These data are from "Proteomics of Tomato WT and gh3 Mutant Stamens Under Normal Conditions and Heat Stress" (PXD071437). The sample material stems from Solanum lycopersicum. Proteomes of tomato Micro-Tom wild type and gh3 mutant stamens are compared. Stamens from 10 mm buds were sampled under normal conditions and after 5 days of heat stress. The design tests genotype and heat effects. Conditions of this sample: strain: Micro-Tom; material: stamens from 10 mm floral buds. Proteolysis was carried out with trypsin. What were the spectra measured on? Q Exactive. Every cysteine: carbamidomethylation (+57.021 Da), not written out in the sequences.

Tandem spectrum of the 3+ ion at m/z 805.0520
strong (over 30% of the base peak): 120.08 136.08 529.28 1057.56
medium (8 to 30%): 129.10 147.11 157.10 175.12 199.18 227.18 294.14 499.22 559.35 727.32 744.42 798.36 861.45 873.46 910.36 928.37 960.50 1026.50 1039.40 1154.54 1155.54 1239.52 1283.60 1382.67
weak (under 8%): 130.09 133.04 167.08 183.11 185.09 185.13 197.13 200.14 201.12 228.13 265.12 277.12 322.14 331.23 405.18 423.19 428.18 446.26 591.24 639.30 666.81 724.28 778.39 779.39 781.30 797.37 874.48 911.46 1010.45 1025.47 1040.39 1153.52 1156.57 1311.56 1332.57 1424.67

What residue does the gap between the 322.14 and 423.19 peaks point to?
A residue mass of 101.05, that of threonine (T), matches the observed gap of 101.05.

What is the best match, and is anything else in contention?
TGYTGEDGFEISVPSENALDLAK
P(correct): 0.99

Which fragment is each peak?
120.08,imm F
129.10,y1-H2O
130.09,y1-NH3
136.08,imm Y
147.11,y1
157.10,PS-CO internal
167.08,PS-H2O internal
185.09,PS internal
185.13,AL internal
197.13,VP internal
200.14,y2-H2O
201.12,y2-NH3
265.12,YT internal
277.12,FE internal
294.14,a3
322.14,b3
331.23,y3
405.18,b4-H2O
423.19,b4
428.18,PSEN internal
446.26,y4
499.22,PSENA internal
529.28,y10²⁺
559.35,y5
591.24,b6-H2O
724.28,b7
744.42,y7
781.30,b8
873.46,y8
910.36,b9-H2O
928.37,b9
960.50,y9
1039.40,b10-H2O
1057.56,y10
1156.57,y22²⁺
1239.52,b12-H2O